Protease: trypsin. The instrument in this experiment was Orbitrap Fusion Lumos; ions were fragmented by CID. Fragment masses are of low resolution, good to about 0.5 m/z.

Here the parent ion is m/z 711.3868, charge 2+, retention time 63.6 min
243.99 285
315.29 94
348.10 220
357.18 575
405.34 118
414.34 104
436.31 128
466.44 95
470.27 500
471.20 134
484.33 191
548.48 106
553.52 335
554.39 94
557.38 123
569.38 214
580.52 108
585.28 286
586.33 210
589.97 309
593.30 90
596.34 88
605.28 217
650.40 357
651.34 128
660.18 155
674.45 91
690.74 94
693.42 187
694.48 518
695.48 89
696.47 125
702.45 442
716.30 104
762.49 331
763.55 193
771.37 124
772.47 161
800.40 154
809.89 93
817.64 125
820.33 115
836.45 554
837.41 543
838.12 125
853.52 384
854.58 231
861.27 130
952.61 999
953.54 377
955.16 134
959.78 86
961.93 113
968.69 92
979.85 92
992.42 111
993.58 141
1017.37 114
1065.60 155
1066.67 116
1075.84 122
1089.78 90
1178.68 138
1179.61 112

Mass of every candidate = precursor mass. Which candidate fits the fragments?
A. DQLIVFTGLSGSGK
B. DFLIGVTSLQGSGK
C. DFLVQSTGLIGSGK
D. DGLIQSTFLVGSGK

Answer: A, DQLIVFTGLSGSGK. The number of matched b and y ions is 14 for A, 2 for B, 4 for C and 1 for D.

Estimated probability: 99%
Matched peaks:
ion	m/z
b2	243.99
y4	348.10
b3	357.18
b4	470.27
b4 iso1	471.20
y6	548.48
b5	569.38
y12²⁺	589.97
y7	605.28
prec-H2O²⁺	702.45
b6	716.30
b7-NH3	800.40
b7	817.64
y9	853.52
y9 iso1	854.58
y10	952.61
y10 iso1	953.54
y11	1065.60
y11 iso1	1066.67
y12	1178.68
y12 iso1	1179.61